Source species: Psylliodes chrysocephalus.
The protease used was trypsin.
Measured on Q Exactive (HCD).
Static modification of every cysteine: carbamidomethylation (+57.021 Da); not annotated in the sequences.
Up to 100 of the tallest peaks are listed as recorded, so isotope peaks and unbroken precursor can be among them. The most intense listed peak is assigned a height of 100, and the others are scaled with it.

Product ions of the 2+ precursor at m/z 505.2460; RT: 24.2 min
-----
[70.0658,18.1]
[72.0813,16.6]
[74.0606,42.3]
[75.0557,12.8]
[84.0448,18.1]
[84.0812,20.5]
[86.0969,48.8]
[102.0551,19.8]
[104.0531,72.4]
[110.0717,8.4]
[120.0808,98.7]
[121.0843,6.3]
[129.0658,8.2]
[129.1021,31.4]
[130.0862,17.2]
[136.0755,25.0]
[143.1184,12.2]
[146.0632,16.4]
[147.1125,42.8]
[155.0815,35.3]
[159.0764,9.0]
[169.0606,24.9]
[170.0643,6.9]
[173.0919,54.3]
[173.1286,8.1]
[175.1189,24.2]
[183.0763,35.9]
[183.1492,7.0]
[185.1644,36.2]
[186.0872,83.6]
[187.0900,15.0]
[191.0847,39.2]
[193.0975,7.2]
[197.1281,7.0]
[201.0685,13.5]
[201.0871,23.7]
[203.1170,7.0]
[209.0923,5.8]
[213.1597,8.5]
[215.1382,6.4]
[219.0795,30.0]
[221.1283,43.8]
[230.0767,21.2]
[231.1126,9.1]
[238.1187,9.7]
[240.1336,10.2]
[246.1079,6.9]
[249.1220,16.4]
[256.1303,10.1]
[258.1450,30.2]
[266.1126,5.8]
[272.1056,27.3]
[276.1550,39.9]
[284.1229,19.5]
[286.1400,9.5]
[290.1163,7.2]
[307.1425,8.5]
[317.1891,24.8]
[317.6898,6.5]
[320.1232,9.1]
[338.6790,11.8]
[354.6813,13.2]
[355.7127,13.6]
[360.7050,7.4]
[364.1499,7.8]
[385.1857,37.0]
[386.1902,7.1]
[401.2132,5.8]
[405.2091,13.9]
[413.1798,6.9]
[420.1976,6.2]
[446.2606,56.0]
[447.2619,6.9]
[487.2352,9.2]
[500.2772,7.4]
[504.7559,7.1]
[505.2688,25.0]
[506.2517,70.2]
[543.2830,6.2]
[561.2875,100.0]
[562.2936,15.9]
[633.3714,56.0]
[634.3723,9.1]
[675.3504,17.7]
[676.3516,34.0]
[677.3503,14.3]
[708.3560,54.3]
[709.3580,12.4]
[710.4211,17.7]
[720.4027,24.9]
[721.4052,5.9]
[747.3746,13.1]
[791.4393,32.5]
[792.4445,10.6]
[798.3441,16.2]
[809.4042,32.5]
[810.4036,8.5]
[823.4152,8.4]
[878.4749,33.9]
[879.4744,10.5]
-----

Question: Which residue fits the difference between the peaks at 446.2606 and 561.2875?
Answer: A residue mass of 115.0269, that of aspartate (D), matches the observed gap of 115.0269.

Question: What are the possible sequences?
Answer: EATFDGIEK
Match confidence: 99%

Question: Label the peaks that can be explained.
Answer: 74.0606: imm(T); 84.0448: imm(E-H2O); 84.0812: imm(K-NH3); 86.0969: imm(L/I); 102.0551: a1; 120.0808: imm(F); 121.0843: imm(F)+i; 129.1021: y1-H2O; 130.0862: y1-NH3; 147.1125: y1; 173.0919: a2; 183.0763: b2-H2O; 201.0871: b2; 258.1450: y2-H2O; 276.1550: y2; 284.1229: b3-H2O; 286.1400: int DGI; 320.1232: int FDG; 354.6813: y6(2+); 364.1499: int TFD; 405.2091: y7(2+); 446.2606: y4; 447.2619: y4+i; 561.2875: y5; 562.2936: y5+i; 708.3560: y6; 709.3580: y6+i; 809.4042: y7; 810.4036: y7+i

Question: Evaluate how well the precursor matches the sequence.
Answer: The error is +1.0 ppm, given a calculated m/z of 505.2455.

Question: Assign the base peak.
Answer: m/z 561.2875 is y5: the last 5 residues (DGIEK), charge 1+.

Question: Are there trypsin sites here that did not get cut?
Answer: No site was missed.